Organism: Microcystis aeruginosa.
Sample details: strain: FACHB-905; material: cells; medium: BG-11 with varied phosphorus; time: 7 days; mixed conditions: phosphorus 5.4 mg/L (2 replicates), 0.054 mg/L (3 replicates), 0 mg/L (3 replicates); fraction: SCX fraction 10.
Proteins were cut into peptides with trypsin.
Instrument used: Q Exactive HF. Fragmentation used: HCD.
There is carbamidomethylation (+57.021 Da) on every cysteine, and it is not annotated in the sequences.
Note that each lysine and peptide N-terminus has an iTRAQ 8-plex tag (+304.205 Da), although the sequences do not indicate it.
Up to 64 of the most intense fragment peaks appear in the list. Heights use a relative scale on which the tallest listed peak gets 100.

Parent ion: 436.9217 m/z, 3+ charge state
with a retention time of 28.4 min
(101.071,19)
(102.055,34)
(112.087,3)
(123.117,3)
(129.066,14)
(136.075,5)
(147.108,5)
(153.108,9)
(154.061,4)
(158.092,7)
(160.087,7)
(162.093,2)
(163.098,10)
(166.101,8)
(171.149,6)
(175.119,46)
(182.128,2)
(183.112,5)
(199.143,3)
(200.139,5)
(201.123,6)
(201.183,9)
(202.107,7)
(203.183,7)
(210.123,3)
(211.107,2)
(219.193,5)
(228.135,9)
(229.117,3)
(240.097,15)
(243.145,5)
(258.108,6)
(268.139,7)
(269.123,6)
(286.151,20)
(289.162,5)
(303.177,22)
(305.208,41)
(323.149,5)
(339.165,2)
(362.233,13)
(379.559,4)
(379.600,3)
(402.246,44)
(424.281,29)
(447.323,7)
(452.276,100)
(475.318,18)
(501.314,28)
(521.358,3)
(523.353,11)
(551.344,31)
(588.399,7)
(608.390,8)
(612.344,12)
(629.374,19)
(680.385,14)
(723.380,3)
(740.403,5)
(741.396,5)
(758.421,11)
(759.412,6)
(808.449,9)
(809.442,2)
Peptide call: FVEQVVQR
Confidence: 0.99
Elemental formula: C52[13C]7H97N16[15N]O16; Calculated monoisotopic mass: 1307.7504 Da; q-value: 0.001; Protein match: Phycobilisome rod-core linker polypeptide (cpcG, B0JVR3); Observed mass: 1307.743 Da
Ions assigned:
101.071 Imm-Q
102.055 Imm-E
112.087 Imm-R-NH3
158.092 y1-NH3
171.149 internal VV-CO
175.119 y1
199.143 internal VV
200.139 internal QV-CO
201.123 internal VE-CO
211.107 internal VE-H2O
228.135 internal QV
229.117 internal VE
240.097 internal EQ-H2O
258.108 internal EQ
286.151 y2-NH3
303.177 y2
402.246 y3
424.281 a1
452.276 b1
501.314 y4
523.353 a2
551.344 b2
612.344 y5-NH3
629.374 y5
680.385 b3
740.403 y6-H2O
741.396 y6-NH3
758.421 y6
808.449 b4